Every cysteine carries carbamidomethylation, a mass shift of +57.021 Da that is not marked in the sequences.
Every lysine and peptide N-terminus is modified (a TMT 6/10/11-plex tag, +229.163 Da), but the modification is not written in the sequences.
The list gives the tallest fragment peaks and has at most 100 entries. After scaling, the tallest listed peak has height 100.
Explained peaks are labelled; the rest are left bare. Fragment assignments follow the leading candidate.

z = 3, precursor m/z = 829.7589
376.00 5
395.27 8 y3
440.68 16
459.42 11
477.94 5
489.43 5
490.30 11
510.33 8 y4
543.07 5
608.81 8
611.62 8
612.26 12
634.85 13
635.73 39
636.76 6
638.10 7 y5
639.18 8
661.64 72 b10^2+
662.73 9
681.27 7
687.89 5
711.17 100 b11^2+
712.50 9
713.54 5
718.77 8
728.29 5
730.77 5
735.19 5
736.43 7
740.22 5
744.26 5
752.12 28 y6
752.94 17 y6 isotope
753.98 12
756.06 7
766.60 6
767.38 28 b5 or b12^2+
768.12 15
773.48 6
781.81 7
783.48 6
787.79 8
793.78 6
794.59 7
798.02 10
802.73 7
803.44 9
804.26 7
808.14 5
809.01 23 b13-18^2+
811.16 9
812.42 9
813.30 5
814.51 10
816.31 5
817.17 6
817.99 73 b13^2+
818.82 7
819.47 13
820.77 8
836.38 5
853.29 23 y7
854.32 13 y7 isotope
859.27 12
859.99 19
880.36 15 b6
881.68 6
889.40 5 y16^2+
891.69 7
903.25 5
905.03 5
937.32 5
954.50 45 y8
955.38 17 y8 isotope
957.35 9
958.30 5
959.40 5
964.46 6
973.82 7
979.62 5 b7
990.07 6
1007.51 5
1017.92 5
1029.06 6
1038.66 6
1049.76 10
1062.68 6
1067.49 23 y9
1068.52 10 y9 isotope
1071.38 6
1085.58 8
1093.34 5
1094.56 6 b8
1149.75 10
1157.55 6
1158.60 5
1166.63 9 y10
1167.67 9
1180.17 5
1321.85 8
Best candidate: YSETGIVDQVVLTTNQDGYR
Conf.: 99%
Calculated monoisotopic mass: 2486.2492 Da
Precursor error: +2.3 ppm
Explained intensity: 46%
Cleavages seen: 12 of 19
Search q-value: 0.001
Source protein: DNA-directed RNA polymerase subunit beta (PAPYR_7509, A0ABQ8UHD9)
Protein positions: 904-923
Species: Paratrimastix pyriformis
Measured neutral mass: 2486.255 Da

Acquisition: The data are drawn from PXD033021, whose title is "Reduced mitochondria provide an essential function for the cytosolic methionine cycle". The sample is from Paratrimastix pyriformis. Conditions of this sample: material: cells; tmt channels: differential centrifugation subcellular fractions (LOPIT). The digesting enzyme was trypsin. Which instrument and fragmentation? Orbitrap Fusion and CID. MS2 resolution: low (0.5 m/z tolerance).